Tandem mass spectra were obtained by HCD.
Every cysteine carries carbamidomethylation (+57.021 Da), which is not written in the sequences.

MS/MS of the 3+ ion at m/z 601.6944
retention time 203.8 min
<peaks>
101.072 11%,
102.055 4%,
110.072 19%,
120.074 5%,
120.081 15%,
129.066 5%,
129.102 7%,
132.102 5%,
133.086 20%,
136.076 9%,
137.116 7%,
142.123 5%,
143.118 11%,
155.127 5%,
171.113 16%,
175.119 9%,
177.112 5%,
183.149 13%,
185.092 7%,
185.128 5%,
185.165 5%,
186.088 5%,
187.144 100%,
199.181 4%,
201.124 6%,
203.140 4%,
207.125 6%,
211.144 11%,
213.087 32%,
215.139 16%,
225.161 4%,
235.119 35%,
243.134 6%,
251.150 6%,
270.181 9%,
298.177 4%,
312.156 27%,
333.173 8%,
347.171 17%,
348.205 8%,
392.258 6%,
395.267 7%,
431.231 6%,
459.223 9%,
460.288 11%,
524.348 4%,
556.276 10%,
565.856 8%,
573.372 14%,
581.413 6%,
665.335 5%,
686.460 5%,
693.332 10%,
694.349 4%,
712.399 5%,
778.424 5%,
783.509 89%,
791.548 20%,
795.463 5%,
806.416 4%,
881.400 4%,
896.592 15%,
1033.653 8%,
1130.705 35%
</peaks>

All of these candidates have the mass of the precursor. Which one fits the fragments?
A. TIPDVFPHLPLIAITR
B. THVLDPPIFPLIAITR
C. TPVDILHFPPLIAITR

The answer is A. b and y ions matched: 11 for A, 6 for B and 7 for C.

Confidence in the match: 0.99
Peaks accounted for: 110.072: immonium H, 120.081: immonium F, 175.119: y1, 183.149: internal IP-28, 185.092: internal PD-28, 185.128: internal IA, 187.144: a2, 207.125: internal PH-28, 211.144: internal IP, 213.087: internal PD, 215.139: b2, 235.119: internal PH, 251.150: internal HL, 312.156: internal PDV, 348.205: internal PHL, 392.258: y7(2+), 395.267: internal PLIA, 459.223: internal PDVF, 460.288: y4, 556.276: internal PDVFP, 565.856: y10(2+), 573.372: y5, 686.460: y6, 693.332: internal PDVFPH, 783.509: y7, 896.592: y8, 1033.653: y9, 1130.705: y10